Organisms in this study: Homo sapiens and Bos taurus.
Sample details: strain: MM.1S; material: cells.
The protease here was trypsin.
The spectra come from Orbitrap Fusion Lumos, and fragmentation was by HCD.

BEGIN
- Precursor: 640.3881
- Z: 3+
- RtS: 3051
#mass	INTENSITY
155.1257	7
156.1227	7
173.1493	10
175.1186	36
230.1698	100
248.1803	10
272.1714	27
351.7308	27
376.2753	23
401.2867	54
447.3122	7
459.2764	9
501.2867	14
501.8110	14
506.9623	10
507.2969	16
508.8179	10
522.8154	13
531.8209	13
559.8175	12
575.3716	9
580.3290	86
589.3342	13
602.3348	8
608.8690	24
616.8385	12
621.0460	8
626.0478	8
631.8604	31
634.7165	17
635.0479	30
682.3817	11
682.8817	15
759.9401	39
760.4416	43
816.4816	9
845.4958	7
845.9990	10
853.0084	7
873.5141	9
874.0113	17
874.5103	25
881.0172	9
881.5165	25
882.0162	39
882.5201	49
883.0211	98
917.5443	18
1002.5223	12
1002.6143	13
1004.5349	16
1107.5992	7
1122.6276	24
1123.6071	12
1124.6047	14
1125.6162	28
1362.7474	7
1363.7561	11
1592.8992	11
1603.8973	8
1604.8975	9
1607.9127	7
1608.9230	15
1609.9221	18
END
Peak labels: y1 (175.1186); y3 (401.2867); y6 (1002.6143); y6++ (501.8110); b4 (917.5443); b4++ (459.2764); b7++ (759.9401); b8++ (816.4816); precursor-NH3+++ (634.7165); intact tag (230.1698); precursor-NH3+++ 13C (635.0479); b7++ 13C (760.4416)
Best match: (+229.16)-TNK(+229.16)DEK(+229.16)DILR
Confidence: 0.90
Alternative assignments: none in contention
Chemical formula: C75[13C]12H150N19[15N]3O25 | Calculated monoisotopic mass: 1918.1456 Da | Mass error: -1.6 ppm | Measured neutral mass: 1918.142 Da | Order taken from the database: T1-D4, E5-D7